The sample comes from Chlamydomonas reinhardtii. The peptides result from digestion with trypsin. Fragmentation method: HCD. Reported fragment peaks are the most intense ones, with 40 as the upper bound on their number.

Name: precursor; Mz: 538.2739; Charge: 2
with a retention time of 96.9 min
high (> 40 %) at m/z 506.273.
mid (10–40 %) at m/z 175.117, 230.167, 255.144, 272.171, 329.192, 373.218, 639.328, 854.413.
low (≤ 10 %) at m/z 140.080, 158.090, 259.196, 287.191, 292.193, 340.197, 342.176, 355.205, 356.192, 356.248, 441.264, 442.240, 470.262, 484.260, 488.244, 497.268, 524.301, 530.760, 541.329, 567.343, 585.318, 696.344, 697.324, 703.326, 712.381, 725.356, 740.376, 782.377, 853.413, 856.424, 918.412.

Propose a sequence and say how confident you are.
#1 (tmt)-GPGM(ox)DTPR, probability 99%

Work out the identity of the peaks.
158.09 y1-NH3
175.12 y1
230.17 intact tag
255.14 y2-NH3
259.20 a1
272.17 y2
287.19 b1
355.21 y3-H2O
356.19 y3-NH3
356.25 a2
373.22 y3
441.26 b3
488.24 y4
506.27 prec-CH4SO(2+)
524.30 b4-CH4SO
639.33 b5-CH4SO
703.33 b5
725.36 y7-CH4SO
740.38 b6-CH4SO

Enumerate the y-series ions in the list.
y1, y2, y3 and y4.

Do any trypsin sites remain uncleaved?
No missed sites.